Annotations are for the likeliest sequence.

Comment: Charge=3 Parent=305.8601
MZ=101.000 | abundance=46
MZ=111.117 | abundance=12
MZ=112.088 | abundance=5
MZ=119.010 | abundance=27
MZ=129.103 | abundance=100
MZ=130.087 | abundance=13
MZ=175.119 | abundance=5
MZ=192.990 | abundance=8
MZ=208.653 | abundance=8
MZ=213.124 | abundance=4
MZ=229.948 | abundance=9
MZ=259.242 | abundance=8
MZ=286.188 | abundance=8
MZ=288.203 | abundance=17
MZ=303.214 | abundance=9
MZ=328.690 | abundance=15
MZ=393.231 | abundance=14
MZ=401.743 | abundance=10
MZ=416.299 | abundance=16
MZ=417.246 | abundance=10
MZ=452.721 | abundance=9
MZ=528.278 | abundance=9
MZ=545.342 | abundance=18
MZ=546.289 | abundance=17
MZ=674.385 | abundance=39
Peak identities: 303.21 (y2); 416.30 (y3); 208.65 (y3 2+); 545.34 (y4); 674.39 (y5); 401.74 (y6 2+); 129.10 (y1-H2O); 130.09 (y1-NH3); 286.19 (y2-NH3); 328.69 (y5-H2O 2+); 393.23 (y6-NH3 2+); 528.28 (int EEIR); 112.09 (R-NH3 immonium)
Peptide candidates:
1. LKEEIRK (0.90)
PTMs: none
Explained intensity: 61%
Neutral mass: 914.558 Da
Order not shown by the fragments: R6-K7

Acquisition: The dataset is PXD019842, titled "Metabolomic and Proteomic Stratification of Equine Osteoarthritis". The sample material stems from Equus caballus. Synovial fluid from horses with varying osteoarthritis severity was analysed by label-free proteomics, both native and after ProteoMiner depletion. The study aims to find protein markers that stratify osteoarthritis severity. Sample details: material: synovial fluid; extract: ProteoMiner depleted. Digestion was done with trypsin. MS/MS acquired on Q Exactive.